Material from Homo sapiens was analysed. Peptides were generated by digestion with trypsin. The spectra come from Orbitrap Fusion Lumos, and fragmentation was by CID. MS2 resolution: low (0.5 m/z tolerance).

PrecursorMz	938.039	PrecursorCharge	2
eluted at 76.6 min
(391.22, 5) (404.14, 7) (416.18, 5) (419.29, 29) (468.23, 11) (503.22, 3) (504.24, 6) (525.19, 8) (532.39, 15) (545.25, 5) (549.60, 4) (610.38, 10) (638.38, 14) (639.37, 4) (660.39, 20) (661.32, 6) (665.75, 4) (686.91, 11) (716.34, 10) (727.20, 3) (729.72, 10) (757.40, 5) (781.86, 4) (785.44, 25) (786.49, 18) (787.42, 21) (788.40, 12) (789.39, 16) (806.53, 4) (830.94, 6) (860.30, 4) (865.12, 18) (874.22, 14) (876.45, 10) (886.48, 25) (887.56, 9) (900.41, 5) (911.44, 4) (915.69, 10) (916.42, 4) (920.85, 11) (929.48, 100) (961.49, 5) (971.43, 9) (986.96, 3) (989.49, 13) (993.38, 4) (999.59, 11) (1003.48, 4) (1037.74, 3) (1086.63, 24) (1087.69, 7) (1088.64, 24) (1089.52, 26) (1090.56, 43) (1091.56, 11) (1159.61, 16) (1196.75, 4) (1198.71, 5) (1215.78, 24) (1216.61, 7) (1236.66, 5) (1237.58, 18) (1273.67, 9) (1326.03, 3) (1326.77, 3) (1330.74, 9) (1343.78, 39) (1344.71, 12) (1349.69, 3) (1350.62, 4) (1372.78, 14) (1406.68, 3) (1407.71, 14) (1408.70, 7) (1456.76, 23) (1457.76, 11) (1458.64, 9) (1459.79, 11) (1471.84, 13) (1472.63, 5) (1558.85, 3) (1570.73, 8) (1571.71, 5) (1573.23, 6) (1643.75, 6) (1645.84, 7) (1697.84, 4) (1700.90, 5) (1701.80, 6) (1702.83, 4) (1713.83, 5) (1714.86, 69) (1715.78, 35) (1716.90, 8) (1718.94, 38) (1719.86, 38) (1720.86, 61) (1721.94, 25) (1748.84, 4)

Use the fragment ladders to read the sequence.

The precursor at m/z 938.039, charge 2+, has a neutral mass of 1874.063 Da.

y series from the C-terminal end, starting value H2O + H+ (19.018):
y ion 404.14: +385.12 = residues left unassigned
y ion 503.22: +99.08 = V
y ion 716.34: +213.12 = tentatively G + R, or N + V, order unknown
y ion 787.42: +71.08 = A
y ion 886.48: +99.06 = V
y ion 999.59: +113.11 = L/I
y ion 1086.63: +87.04 = S
y ion 1215.78: +129.15 = E
y ion 1343.78: +128.00 = Q
y ion 1456.76: +112.98 = L/I
How far from the last y ion to MH+? 418.31 = N with the terminal +304.21

From the N-terminus, the b series, with one proton (1.007) as its origin:
b1 419.29: +418.28 = N with the terminal +304.21
b2 532.39: +113.10 = L/I
b3 660.39: +128.00 = Q
b4 789.39: +129.00 = E
b5 876.45: +87.06 = S
b6 989.49: +113.04 = L/I
b7 1088.64: +99.15 = V
b8 1159.61: +70.97 = A
b9 1273.67: +114.06 = N
b10 1372.78: +99.11 = V
b11 1471.84: +99.06 = V
b12 1558.85: +87.01 = S
b14 1700.90: +142.05 = possibly A + A
Gap from the last b ion to MH+ - H2O: 156.16 = R

Together the steps give [TMTpro]-NLQESLVANVVS[142.05 Da]R, with each open stretch written as its mass. L is written for L/I.

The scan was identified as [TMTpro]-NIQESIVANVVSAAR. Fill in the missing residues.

AA accounts for the 142.05 gap (calc. 142.074).
Peptide mass: 1874.055 Da (calculated).

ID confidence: secure
Assignments: 1343.78 [y13], 419.29 [b1], 886.48 [y9], 1086.63 [y11], 1215.78 [y12], 1088.64 [b7], 1456.76 [y14], 787.42 [y8], 660.39 [b3], 789.39 [b4], 1159.61 [b8], 532.39 [b2], 1372.78 [b10], 989.49 [b6], 1471.84 [b11], 1344.71 [y13+i], 788.40 [y8+i], 999.59 [y10], 1457.76 [y14+i], 716.34 [y7], 876.45 [b5], 1273.67 [b9], 887.56 [y9+i], 1087.69 [y11+i], 404.14 [y4], 1216.61 [y12+i], 661.32 [b3+i], 1198.71 [y12-NH3], 961.49 [a6], 391.22 [a1], 1700.90 [b14], 503.22 [y5], 1326.77 [y13-NH3], 1558.85 [b12]